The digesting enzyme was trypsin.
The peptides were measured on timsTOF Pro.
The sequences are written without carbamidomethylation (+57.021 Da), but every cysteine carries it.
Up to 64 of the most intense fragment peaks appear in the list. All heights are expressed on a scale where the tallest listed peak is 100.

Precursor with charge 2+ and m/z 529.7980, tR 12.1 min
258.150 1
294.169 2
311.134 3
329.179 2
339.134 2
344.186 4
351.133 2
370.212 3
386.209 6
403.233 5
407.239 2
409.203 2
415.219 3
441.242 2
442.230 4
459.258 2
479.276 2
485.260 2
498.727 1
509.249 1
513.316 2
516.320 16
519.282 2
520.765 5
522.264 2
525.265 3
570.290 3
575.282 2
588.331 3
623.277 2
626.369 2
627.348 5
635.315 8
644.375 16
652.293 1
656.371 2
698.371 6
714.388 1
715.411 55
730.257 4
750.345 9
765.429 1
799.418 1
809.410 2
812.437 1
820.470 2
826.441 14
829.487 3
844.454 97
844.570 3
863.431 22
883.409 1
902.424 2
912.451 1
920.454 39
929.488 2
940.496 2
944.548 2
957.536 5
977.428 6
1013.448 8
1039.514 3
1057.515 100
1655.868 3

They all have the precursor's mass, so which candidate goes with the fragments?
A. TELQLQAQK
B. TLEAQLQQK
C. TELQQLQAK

Selected: B, TLEAQLQQK. Matched ions (b and y): 4 for A, 10 for B and 4 for C.

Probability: 99%
Peak assignments:
403.23  y3
516.32  y4
644.38  y5
715.41  y6
844.45  y7
957.54  y8
479.28  y8^2+
344.19  b3
415.22  b4
656.37  b6
258.15  y2-NH3
386.21  y3-NH3
627.35  y5-NH3
698.37  y6-NH3
826.44  y7-H2O
940.50  y8-NH3
525.27  b5-H2O
370.21  QLQ internal
442.23  LEAQ internal